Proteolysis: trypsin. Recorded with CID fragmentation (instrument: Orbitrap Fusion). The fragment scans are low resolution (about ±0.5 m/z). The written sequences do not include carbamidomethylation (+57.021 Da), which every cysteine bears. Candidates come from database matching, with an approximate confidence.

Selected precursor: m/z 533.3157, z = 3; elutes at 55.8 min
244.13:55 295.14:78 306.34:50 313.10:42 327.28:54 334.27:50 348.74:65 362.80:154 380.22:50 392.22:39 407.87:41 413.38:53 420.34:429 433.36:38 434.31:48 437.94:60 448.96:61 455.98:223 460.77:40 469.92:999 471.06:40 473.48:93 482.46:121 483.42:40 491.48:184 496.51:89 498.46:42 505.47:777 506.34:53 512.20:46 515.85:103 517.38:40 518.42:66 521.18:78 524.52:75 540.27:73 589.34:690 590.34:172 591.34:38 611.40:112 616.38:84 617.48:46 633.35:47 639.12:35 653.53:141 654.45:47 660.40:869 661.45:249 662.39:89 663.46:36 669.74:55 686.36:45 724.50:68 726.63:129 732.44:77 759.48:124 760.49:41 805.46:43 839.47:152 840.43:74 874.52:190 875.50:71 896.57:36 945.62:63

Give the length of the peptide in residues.
Its length is 16 residues.

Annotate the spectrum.
y5 589.34, y6 660.40, y7 759.48, y8 874.52, y8++ 437.94, y9 945.62, y9++ 473.48, b3 327.28, b6 540.27, b7 653.53, b8 724.50, b8++ 362.80, b9 839.47, b9++ 420.34, b10++ 469.92, b11++ 505.47, b15++ 726.63, b11-H2O++ 496.51, y5 M+1 590.34, b7 M+1 654.45, y6 M+1 661.45, y7 M+1 760.49, b9 M+1 840.43, y8 M+1 875.50

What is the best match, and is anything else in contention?
IRGGGVLADVAPTMLK (prob. 99%)

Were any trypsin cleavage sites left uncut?
The chain stayed uncut after R2, which makes 1.

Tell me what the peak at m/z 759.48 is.
The ion y7 gives the peak at m/z 759.48; it corresponds to the last 7 residues (VAPTMLK), charge 1+.

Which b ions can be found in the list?
b3, b6, b7, b8, b9, b10, b11 and b15.

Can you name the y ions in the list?
y5, y6, y7, y8 and y9.